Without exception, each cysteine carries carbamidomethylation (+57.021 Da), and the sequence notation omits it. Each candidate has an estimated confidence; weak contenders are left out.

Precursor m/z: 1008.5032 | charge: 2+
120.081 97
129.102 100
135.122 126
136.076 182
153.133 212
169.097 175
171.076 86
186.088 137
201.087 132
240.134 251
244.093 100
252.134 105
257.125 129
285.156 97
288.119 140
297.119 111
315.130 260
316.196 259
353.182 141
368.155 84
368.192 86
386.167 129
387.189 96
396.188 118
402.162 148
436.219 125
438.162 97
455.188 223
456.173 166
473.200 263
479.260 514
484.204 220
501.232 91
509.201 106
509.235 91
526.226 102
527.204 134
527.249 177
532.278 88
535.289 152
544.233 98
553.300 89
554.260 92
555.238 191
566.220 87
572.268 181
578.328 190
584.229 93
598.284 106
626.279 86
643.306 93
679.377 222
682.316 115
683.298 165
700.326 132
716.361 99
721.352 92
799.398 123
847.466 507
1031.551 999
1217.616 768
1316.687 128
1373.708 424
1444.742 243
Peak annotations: [(153.13, "y1"), (316.20, "y2"), (479.26, "y3"), (578.33, "y4"), (679.38, "y5"), (847.47, "y7"), (1031.55, "y9"), (1217.62, "y11"), (1316.69, "y12"), (1373.71, "y13"), (1444.74, "y14"), (387.19, "b4"), (501.23, "b5"), (572.27, "b6"), (643.31, "b7"), (700.33, "b8"), (799.40, "b9"), (135.12, "y1-H2O"), (169.10, "b2-H2O"), (240.13, "b3-H2O"), (484.20, "b5-NH3"), (554.26, "b6-H2O"), (555.24, "b6-NH3"), (626.28, "b7-NH3"), (682.32, "b8-H2O"), (683.30, "b8-NH3"), (186.09, "int NA"), (201.09, "int AE"), (244.09, "int EN"), (257.13, "int NAA"), (285.16, "int AGVG"), (288.12, "int SAE"), (297.12, "int AEN-H2O"), (315.13, "int AEN"), (353.18, "int PSPA"), (386.17, "int AENA"), (402.16, "int SAEN"), (527.25, "int TVYY"), (532.28, "int PATVY"), (553.30, "int PSPATV"), (136.08, "imm. Y")]
Rank 1: VSAENAAGVGEPSPATVYYK[Label:13C(6)] (very high)
Error: -1.2 ppm
Intensity explained: 76%
Source protein: Titin (Ttn, A2ASS6)
Taxon: Mus musculus
Precursor neutral mass: 2014.992 Da

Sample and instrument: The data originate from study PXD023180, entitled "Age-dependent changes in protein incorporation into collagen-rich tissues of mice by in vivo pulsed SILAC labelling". Species sampled: Mus musculus. The sample: treatment: pulsed SILAC heavy lysine diet. Proteins were cut into peptides with trypsin. Fragmentation: HCD.